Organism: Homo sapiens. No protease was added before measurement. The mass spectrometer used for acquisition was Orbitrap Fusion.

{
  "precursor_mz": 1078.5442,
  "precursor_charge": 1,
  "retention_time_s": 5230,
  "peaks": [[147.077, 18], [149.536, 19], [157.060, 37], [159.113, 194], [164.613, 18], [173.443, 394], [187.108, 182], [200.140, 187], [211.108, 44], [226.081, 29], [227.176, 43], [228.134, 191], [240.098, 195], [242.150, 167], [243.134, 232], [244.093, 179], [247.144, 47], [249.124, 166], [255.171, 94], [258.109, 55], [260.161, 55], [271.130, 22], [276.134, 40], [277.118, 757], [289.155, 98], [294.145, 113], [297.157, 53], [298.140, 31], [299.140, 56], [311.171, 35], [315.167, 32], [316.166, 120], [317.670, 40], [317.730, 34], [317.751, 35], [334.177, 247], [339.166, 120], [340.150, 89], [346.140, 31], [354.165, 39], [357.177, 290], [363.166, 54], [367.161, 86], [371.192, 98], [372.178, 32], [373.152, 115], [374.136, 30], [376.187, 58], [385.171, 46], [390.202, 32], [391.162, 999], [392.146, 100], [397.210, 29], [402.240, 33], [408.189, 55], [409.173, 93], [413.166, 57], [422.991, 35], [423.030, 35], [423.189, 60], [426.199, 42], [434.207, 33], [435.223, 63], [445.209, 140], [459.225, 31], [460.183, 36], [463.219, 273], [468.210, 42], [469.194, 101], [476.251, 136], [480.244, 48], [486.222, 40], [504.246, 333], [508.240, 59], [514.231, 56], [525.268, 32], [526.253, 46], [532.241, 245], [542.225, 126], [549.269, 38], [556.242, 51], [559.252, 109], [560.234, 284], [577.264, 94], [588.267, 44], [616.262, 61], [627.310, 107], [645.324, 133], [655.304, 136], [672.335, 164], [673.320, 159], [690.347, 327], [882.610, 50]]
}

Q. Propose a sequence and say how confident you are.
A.
- SVFENLEQL, probability 99%

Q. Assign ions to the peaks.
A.
| m/z | ion |
|---|---|
| 260.161 | y2 |
| 187.108 | b2 |
| 334.177 | b3 |
| 463.219 | b4 |
| 577.264 | b5 |
| 690.347 | b6 |
| 242.150 | y2-H2O |
| 371.192 | y3-H2O |
| 445.209 | b4-H2O |
| 559.252 | b5-H2O |
| 560.234 | b5-NH3 |
| 672.335 | b6-H2O |
| 673.320 | b6-NH3 |
| 159.113 | a2 |
| 435.223 | a4 |
| 549.269 | a5 |
| 339.166 | internal ENL-H2O |
| 357.177 | internal ENL |
| 373.152 | internal FEN-H2O |
| 376.187 | internal VFE |
| 391.162 | internal FEN |
| 486.222 | internal ENLE |
| 504.246 | internal FENL |